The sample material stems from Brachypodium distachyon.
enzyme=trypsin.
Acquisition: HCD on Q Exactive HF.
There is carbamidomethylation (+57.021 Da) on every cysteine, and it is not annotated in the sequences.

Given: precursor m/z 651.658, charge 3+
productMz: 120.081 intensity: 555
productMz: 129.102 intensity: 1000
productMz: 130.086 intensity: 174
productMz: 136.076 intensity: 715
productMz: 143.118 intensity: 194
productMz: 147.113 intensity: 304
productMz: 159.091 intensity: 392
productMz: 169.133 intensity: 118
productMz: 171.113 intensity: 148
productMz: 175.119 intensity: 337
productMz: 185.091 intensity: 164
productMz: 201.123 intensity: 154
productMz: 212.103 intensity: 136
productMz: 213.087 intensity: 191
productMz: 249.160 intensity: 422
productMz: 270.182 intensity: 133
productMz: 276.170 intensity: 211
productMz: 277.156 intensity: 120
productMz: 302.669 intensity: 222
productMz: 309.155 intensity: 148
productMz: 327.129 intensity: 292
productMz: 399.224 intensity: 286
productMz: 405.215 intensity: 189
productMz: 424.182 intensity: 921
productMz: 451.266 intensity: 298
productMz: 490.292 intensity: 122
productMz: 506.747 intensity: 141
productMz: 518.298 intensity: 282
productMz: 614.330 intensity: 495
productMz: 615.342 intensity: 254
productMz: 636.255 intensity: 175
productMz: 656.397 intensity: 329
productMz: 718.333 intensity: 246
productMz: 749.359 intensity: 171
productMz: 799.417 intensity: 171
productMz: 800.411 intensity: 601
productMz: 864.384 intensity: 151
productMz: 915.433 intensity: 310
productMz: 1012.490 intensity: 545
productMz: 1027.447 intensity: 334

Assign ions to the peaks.
175.119 -> y1, 451.266 -> y3, 614.330 -> y4, 800.411 -> y5, 915.433 -> y6, 1012.490 -> y7, 506.747 -> y7^2, 718.333 -> y11^2, 276.170 -> b2, 405.215 -> b3, 518.298 -> b4, 185.091 -> DP-CO internal, 212.103 -> PN internal, 213.087 -> DP internal, 249.160 -> YI-CO internal, 277.156 -> YI internal, 309.155 -> PPN internal, 327.129 -> PND internal, 424.182 -> PPND internal, 120.081 -> F immonium, 136.076 -> Y immonium, 159.091 -> W immonium

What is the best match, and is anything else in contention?
FKELPPNDPDWYYIR (99%)

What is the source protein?
40S ribosomal protein S19 (LOC100831550, I1IIW0), residues 53 to 67; number of other genes with the same peptide: 1.

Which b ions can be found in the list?
b2, b3 and b4.

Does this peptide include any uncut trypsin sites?
Yes, 1: after K2.

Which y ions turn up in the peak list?
y1, y3, y4, y5, y6, y7 and y11.